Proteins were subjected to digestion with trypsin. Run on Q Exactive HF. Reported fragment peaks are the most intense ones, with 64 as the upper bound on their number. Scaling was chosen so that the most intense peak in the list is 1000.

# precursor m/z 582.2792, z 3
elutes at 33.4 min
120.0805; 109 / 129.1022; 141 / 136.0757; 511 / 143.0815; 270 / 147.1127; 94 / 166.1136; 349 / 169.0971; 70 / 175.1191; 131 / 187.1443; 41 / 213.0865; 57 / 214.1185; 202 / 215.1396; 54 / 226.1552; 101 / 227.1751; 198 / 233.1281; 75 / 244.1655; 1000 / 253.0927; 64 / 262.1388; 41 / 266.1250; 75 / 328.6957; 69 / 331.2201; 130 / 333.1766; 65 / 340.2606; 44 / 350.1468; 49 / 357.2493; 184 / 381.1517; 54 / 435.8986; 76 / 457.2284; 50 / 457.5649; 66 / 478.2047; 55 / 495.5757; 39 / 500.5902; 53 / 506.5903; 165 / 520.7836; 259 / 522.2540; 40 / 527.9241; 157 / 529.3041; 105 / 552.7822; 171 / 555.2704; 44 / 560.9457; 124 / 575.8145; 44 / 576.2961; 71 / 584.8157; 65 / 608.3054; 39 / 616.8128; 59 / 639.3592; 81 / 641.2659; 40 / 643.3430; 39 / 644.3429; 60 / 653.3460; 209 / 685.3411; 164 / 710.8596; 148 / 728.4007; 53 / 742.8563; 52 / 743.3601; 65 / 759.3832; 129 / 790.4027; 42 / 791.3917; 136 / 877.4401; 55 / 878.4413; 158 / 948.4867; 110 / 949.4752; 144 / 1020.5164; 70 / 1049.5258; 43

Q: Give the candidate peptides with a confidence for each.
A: YPDHQPM(ox)GFPLDRR (99%)

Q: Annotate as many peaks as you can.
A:
m/z 120.0805: imm F
m/z 136.0757: imm Y
m/z 166.1136: y2(2+)
m/z 175.1191: y1
m/z 233.1281: a2
m/z 328.6957: y5(2+)
m/z 331.2201: y2
m/z 350.1468: internal-PDH
m/z 381.1517: internal-DHQ
m/z 457.2284: y11(3+)
m/z 457.5649: y11(3+) isotope
m/z 478.2047: internal-PDHQ
m/z 495.5757: y12(3+)
m/z 520.7836: y9-CH4SO(2+)
m/z 527.9241: y13(3+)
m/z 552.7822: y9(2+)
m/z 560.9457: parent-CH4SO(3+)
m/z 584.8157: y10-CH4SO(2+)
m/z 608.3054: y10-NH3(2+)
m/z 616.8128: y10(2+)
m/z 639.3592: y5-NH3
m/z 641.2659: b5
m/z 653.3460: y11-CH4SO(2+)
m/z 685.3411: y11(2+)
m/z 710.8596: y12-CH4SO(2+)
m/z 742.8563: y12(2+)
m/z 743.3601: y12(2+) isotope